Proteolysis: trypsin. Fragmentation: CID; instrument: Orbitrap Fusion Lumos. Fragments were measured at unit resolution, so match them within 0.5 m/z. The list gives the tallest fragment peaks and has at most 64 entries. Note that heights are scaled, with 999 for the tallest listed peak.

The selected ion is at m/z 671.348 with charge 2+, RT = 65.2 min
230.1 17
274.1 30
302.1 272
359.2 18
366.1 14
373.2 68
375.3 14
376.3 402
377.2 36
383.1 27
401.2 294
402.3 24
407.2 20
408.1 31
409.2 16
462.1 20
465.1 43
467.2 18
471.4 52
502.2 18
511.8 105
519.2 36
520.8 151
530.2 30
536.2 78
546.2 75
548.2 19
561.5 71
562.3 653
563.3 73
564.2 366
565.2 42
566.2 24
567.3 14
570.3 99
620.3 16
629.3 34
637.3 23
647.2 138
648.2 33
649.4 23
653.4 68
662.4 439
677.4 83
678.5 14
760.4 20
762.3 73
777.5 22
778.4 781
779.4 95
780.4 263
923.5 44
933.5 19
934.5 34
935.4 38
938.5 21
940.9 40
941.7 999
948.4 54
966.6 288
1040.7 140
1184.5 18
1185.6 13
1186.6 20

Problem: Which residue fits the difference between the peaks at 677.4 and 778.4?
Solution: The distance between the peaks is 101.0, which fits the residue mass of threonine (T), 101.0.

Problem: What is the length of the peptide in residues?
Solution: 9 residues long.

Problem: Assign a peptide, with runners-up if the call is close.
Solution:
#1 SDVVYTDWK[TMT6plex]	near certain, 99%

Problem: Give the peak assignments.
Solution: 274.1: a3+; 302.1: b3+; 373.2: a4+; 376.3: y1+; 377.2: y1+ iso1; 383.1: b4-H2O+; 401.2: b4+; 402.3: b4+ iso1; 471.4: y5++; 511.8: y6-H2O++; 520.8: y6++; 546.2: b5-H2O+; 562.3: y2+; 563.3: y2+ iso1; 564.2: b5+; 565.2: b5+ iso1; 570.3: y7++; 637.3: a6+; 647.2: b6-H2O+; 648.2: b6-H2O+ iso1; 662.4: precursor-H2O++; 677.4: y3+; 678.5: y3+ iso1; 760.4: y4-H2O+; 762.3: b7-H2O+; 778.4: y4+; 779.4: y4+ iso1; 780.4: b7+; 923.5: y5-H2O+; 938.5: a8+; 941.7: y5+; 948.4: b8-H2O+; 1040.7: y6+

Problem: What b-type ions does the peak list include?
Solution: b3, b4, b5 and b7.

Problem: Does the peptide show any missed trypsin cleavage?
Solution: None present.

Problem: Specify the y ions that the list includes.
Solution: y1, y2, y3, y4, y5, y6 and y7.

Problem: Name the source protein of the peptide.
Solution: Alpha-1-acid glycoprotein 1 (ORM1, P02763), residues 171 to 179.